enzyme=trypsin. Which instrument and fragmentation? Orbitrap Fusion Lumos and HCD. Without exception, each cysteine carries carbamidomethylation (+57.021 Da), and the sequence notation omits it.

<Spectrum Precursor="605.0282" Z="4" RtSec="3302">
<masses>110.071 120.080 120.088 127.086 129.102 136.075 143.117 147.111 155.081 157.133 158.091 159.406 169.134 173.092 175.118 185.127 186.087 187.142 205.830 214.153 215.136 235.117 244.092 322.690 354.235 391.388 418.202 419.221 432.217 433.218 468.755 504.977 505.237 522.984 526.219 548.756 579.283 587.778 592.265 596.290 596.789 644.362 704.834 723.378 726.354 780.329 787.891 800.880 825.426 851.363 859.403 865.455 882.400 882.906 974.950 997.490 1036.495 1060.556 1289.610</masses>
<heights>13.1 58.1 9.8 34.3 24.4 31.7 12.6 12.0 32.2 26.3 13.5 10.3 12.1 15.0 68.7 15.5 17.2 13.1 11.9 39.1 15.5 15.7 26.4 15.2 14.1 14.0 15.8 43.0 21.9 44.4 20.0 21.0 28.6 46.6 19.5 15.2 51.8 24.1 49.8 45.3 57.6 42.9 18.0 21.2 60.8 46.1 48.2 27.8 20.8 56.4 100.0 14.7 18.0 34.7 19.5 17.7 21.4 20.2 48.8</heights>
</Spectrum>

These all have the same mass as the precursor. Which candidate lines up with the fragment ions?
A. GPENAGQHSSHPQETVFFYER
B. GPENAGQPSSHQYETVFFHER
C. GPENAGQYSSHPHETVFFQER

The peptide is GPENAGQYSSHPHETVFFQER (C).

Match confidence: 99%
Peak labels: imm(H) at 110.07 | imm(F) at 120.08 | a(2)+ at 127.09 | imm(Y) at 136.08 | b(2)+ at 155.08 | y(1)-NH3+ at 158.09 | y(1)+ at 175.12 | y(3)+ at 432.22 | y(12)+++ at 505.24 | b(6)+ at 526.22 | y(4)+ at 579.28 | y(9)-H2O++ at 587.78 | y(9)++ at 596.79 | y(11)-H2O++ at 704.83 | y(5)+ at 726.35 | y(13)++ at 800.88 | y(6)+ at 825.43 | y(14)++ at 882.40 | y(14)++ iso1 at 882.91 | y(16)++ at 974.95 | y(10)+ at 1289.61